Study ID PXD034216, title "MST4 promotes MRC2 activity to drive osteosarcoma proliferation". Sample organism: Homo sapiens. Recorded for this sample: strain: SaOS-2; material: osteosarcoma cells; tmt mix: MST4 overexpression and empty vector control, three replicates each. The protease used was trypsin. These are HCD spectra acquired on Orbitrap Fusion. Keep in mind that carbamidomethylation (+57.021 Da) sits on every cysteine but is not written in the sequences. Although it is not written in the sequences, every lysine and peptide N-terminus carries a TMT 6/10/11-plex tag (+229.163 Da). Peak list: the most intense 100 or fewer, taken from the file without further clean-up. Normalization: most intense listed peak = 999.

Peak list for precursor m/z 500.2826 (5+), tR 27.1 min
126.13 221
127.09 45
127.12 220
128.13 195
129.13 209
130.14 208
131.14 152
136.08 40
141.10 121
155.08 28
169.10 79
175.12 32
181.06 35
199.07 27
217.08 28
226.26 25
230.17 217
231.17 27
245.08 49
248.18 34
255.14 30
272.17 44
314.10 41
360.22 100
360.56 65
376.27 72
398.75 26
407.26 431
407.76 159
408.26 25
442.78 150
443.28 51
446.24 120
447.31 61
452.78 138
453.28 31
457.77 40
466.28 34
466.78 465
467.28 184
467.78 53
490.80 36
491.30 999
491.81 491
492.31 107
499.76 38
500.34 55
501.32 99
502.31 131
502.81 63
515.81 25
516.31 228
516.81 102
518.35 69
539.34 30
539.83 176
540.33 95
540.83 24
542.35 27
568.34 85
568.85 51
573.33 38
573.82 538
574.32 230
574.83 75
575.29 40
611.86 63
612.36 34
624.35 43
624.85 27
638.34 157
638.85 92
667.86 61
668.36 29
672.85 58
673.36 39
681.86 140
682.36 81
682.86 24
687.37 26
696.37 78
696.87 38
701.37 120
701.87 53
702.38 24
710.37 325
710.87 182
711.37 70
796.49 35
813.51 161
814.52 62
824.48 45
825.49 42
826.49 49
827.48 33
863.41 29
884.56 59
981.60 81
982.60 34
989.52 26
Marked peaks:
126.13 reporter ion
127.09 internal GP-CO
127.12 reporter ion
128.13 reporter ion
129.13 reporter ion
130.14 reporter ion
131.14 reporter ion
141.10 internal PA-CO
155.08 internal GP
169.10 internal PA
175.12 y1
199.07 internal ES-H2O
217.08 internal ES
230.17 cleaved tag
231.17 cleaved tag iso1
245.08 internal DE
255.14 y2-NH3
272.17 y2
360.22 y8^3
360.56 y8^3 iso1
398.75 y5-NH3^2
407.26 y5^2
407.76 y5^2 iso1
408.26 y5^2 iso2
442.78 y6^2
443.28 y6^2 iso1
446.24 b2
457.77 b4-H2O^2
466.78 b4^2
467.28 b4^2 iso1
467.78 b4^2 iso2
491.30 y7^2
491.81 y7^2 iso1
492.31 y7^2 iso2
516.31 b5^2
516.81 b5^2 iso1
539.83 y8^2
540.33 y8^2 iso1
540.83 y8^2 iso2
542.35 internal PSK
568.34 y9^2
568.85 y9^2 iso1
573.82 b6^2
574.32 b6^2 iso1
574.83 b6^2 iso2
575.29 b3
611.86 y10^2
612.36 y10^2 iso1
638.34 b7^2
638.85 b7^2 iso1
667.86 y11-NH3^2
668.36 y11-NH3^2 iso1
672.85 b8-H2O^2
673.36 b8-H2O^2 iso1
681.86 b8^2
682.36 b8^2 iso1
682.86 b8^2 iso2
701.37 b9-H2O^2
701.87 b9-H2O^2 iso1
710.37 b9^2
710.87 b9^2 iso1
711.37 b9^2 iso2
796.49 y5-NH3
813.51 y5
814.52 y5 iso1
884.56 y6
981.60 y7
982.60 y7 iso1
Ranked matches:
  TDEKVDESGPPAPSKPR (0.99)
PTMs: only the fixed ones
Elemental formula: C100[13C]12H184N25[15N]3O35
Monoisotopic mass: 2496.3793 Da
Matched intensity: 85%
Backbone bonds with an ion: 13 of 16
Protein: Sister chromatid cohesion protein PDS5 homolog A (PDS5A, Q29RF7)
Position in protein: 1253-1269
Organism: Homo sapiens
Observed mass: 2496.377 Da